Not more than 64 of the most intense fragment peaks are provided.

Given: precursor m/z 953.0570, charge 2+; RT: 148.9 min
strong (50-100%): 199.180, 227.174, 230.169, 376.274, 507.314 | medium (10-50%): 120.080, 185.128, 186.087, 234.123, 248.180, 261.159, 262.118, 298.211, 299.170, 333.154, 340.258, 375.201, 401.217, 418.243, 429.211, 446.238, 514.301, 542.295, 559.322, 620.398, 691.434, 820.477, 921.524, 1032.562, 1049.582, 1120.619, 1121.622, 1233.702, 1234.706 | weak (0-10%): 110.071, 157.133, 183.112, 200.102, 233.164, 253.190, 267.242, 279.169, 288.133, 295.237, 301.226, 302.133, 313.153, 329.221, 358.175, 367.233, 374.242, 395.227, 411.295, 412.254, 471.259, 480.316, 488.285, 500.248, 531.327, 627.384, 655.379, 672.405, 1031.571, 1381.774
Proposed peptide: ILLANFLAQTEALMK[TMT6plex] (confidence 99%)
Calculated mass: 1904.1008 Da | Mass error: -0.7 ppm | Share of listed intensity explained: 79% | Bonds covered: 12 of 14 | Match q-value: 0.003 | Observed mass: 1904.099 Da | Order not fixed by the main ion series: N5-F6
Peak annotations: 120.080 imm. F, 157.133 LA-CO internal, 185.128 LA internal, 186.087 AN internal, 199.180 a2, 200.102 AQ internal, 227.174 b2, 230.169 intact tag, 233.164 FL-CO internal, 234.123 NF-CO internal, 261.159 FL internal, 262.118 NF internal, 298.211 LLA internal, 299.170 LAN internal, 302.133 TEA internal, 333.154 ANF internal, 340.258 b3, 375.201 NFL internal, 376.274 y1, 411.295 b4, 412.254 LLAN internal, 446.238 LANF internal, 507.314 y2, 620.398 y3, 655.379 b6-NH3, 672.405 b6, 691.434 y4, 820.477 y5, 921.524 y6, 1031.571 y7-H2O, 1032.562 y7-NH3, 1049.582 y7, 1120.619 y8, 1121.622 y8 13C, 1233.702 y9, 1234.706 y9 13C, 1381.774 b13-NH3

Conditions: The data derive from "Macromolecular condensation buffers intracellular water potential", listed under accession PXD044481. The sample was taken from Mus musculus. Sample conditions: material: primary lung fibroblasts; tmt channels: control, hypoosmotic, hyperosmotic, low temperature, high temperature (duplicates) mixed in one run. The proteins were cleaved with trypsin. The mass spectrometer used was Q Exactive, with HCD as the fragmentation method.